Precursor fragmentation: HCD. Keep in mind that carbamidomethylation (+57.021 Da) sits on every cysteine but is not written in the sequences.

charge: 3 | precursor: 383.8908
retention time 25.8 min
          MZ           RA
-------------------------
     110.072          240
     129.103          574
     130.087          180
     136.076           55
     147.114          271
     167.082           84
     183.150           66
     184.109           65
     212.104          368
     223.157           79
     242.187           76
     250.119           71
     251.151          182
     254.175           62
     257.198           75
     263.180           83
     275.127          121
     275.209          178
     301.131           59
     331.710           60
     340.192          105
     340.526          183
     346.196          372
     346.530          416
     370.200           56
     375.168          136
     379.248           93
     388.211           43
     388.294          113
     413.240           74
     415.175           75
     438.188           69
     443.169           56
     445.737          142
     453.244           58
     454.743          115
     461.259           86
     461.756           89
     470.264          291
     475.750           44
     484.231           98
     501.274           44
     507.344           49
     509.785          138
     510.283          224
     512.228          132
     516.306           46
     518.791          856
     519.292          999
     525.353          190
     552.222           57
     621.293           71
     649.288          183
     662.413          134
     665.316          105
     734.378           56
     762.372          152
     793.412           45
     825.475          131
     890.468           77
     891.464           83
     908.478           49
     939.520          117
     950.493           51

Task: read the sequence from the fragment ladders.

Neutral mass 1148.651 Da (precursor m/z 383.8908, 3+).

Take water plus a proton (19.018) as the start and read the y series from the C-terminus:
y1 147.114: +128.096 = K
y2 275.209: +128.095 = K
y3 388.294: +113.085 = L/I
y4 525.353: +137.059 = H
y5 662.413: +137.060 = H
y6 825.475: +163.062 = Y
y7 939.520: +114.045 = N
MH+ - last y ion: 210.14 = possibly L/I + P (order not shown)

Partial sequence: [210.14 Da]NYHHLKK. L = Leu or Ile.

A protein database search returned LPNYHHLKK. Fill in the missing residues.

210.14 = LP (calculated 210.137)
Total: 1148.645 Da calculated, 1148.651 Da from the precursor.

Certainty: confident
Explained peaks: 519.292 (y8(2+) 13C), 518.791 (y8(2+)), 129.103 (y1-18), 346.530 (y8(3+) 13C), 346.196 (y8(3+)), 470.264 (y7(2+)), 147.114 (y1), 110.072 (Imm-H), 525.353 (y4), 649.288 (internal-PNYHH), 130.087 (y1-17), 275.209 (y2), 762.372 (b6), 375.168 (internal-PNY), 662.413 (y5), 512.228 (internal-PNYH), 825.475 (y6), 939.520 (y7), 388.294 (y3), 379.248 (internal-HLK), 263.180 (y4(2+)), 257.198 (y2-18), 415.175 (internal-NYH), 413.240 (y6(2+)), 438.188 (internal-YHH), 183.150 (a2), 331.710 (y5(2+)), 734.378 (a6), 136.076 (Imm-Y), 507.344 (y4-18), 516.306 (internal-HHLK), 388.211 (internal-HHL)